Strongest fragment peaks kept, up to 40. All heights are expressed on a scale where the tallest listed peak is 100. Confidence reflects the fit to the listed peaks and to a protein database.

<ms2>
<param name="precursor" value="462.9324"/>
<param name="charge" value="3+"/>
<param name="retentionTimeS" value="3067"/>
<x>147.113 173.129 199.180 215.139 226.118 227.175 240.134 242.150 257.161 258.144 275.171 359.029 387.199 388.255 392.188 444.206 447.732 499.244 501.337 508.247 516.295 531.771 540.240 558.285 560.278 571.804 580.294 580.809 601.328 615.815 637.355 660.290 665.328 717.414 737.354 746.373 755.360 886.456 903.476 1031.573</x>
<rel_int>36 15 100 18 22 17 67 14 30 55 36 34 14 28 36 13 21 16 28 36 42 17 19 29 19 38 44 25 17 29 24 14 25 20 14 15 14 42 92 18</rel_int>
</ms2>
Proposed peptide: LIEKGETDLIQK [confident, 99%]
Modifications: none
Precursor mass error: -0.9 ppm
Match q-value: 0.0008
Measured neutral mass: 1385.775 Da
Order not fixed by the main ion series: G5-E6, T7-D8
Peak identities: 199.180 (a2) | 903.476 (y8) | 258.144 (y2-NH3) | 516.295 (y9++) | 886.456 (b8) | 571.804 (y10-H2O++) | 147.113 (y1) | 275.171 (y2) | 257.161 (y2-H2O) | 388.255 (y3) | 501.337 (y4) | 580.809 (y10++) | 637.355 (y11++) | 717.414 (y6) | 1031.573 (y9) | 227.175 (b2) | 242.150 (int IQ) | 444.206 (int EKGE)

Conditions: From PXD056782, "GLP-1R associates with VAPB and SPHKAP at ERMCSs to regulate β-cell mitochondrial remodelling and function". Species sampled: Rattus norvegicus. Proteolysis: trypsin. Fragmentation: HCD; instrument: Q Exactive.